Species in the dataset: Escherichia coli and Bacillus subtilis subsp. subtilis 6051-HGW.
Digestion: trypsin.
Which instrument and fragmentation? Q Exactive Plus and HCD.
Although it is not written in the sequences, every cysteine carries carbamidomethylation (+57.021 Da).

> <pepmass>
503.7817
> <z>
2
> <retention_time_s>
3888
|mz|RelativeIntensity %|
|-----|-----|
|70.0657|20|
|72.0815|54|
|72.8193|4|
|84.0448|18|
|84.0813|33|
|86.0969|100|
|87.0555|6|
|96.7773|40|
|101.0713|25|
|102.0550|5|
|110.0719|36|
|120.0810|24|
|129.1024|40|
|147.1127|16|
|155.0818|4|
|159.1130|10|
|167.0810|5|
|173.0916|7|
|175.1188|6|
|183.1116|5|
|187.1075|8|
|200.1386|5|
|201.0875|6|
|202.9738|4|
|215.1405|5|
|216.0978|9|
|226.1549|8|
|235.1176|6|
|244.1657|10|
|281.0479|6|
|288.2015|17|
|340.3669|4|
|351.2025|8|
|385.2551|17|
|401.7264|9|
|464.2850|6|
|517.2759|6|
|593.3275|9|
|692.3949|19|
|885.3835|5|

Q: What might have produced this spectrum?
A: VSQVELFGK, secure, 99%

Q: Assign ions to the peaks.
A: immonium V at 72.0815, immonium E-H2O at 84.0448, immonium K-NH3 at 84.0813, immonium L/I at 86.0969, immonium Q at 101.0713, immonium E at 102.0550, immonium F at 120.0810, y1-H2O at 129.1024, y1 at 147.1127, a2 at 159.1130, b2 at 187.1075, int. SQ at 216.0978, y3 at 351.2025, y7-H2O++ at 401.7264, y4 at 464.2850, y5 at 593.3275, y6 at 692.3949